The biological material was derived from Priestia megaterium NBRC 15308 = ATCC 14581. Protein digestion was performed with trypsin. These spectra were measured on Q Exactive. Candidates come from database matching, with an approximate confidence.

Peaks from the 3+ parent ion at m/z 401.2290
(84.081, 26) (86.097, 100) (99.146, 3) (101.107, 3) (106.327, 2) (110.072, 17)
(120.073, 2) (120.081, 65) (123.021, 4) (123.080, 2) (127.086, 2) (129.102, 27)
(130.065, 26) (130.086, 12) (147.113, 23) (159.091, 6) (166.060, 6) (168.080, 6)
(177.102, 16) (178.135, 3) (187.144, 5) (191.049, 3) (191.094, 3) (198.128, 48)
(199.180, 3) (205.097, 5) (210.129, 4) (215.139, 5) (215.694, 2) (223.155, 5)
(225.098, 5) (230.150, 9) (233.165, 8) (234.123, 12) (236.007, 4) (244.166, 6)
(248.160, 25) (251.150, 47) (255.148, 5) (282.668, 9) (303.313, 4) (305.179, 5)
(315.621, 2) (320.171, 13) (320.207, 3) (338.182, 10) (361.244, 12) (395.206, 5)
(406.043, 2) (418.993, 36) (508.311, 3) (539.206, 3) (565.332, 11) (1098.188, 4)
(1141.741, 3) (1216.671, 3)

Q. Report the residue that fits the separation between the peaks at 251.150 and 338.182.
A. The two peaks differ by 87.032; this matches serine (S), residue mass 87.032.

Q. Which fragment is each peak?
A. 86.097 Imm-L/I, 120.081 Imm-F, 251.150 b2, 129.102 y1-H2O, 84.081 Imm-K-NH3, 248.160 y2, 147.113 y1, 110.072 Imm-H, 177.102 GF-CO internal, 320.171 b3-H2O, 130.086 y1-NH3, 361.244 y3, 565.332 y5, 338.182 b3, 230.150 y2-H2O, 159.091 Imm-W, 223.155 a2, 205.097 GF internal, 225.098 HS internal, 187.144 IT-CO internal, 215.139 IT internal, 508.311 y4, 101.107 Imm-K

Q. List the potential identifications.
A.
- LHSWLGFITK 99%

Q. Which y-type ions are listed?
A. y1, y2, y3, y4 and y5.

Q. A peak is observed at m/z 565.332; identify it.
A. m/z 565.332 = y5; the last 5 residues (GFITK), charge 1+.

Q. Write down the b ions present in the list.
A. b2 and b3.